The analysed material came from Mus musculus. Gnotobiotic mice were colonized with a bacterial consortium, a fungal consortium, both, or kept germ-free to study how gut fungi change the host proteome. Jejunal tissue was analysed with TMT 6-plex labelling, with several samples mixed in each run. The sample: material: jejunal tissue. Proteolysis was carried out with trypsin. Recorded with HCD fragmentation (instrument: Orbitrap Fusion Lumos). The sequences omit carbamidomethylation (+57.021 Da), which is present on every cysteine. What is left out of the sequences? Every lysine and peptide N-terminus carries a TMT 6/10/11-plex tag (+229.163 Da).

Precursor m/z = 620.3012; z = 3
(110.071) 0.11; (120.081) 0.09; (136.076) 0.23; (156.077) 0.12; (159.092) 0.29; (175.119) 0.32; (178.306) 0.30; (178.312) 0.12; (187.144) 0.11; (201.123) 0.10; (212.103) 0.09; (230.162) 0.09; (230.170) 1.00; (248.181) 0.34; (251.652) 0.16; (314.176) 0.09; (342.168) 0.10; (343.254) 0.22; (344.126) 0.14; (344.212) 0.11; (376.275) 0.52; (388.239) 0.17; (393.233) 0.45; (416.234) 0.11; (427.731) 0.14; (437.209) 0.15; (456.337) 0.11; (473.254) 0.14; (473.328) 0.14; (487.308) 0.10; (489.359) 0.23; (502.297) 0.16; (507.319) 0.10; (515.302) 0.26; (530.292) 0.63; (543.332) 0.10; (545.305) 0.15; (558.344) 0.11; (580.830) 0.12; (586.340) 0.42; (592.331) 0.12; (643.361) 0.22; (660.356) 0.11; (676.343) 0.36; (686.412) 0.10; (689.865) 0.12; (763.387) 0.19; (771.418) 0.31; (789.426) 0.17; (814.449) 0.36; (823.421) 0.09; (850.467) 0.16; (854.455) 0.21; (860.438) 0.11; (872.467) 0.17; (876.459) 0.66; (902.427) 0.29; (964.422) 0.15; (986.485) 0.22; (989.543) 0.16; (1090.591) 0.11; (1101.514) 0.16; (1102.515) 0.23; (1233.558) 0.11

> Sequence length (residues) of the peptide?
It contains 11 residues.

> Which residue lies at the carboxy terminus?
R (arginine).

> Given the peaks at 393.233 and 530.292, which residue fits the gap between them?
The residue mass of histidine (H) is 137.059, which matches the gap of 137.059.

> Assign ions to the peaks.
Imm-H (110.071) | Imm-Y (136.076) | Imm-W (159.092) | y(1) (175.119) | whole tag (230.170) | b(3)++ (314.176) | int PMD (344.126) | b(1) (393.233) | b(5)++ (437.209) | a(2) (502.297) | b(2) (530.292) | y(4) (660.356) | y(5) (823.421) | y(6) (986.485) | y(7) (1101.514)

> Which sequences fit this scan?
1) YHPMDYYWWLR | 0.99

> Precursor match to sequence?
That is an error of -2.5 ppm, since the calculated m/z is 620.3027.

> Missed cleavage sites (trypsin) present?
Missed sites: 0.

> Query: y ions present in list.
y1, y4, y5, y6 and y7.

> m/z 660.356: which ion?
m/z 660.356 = y(4); the last 4 residues (WWLR), charge 1+.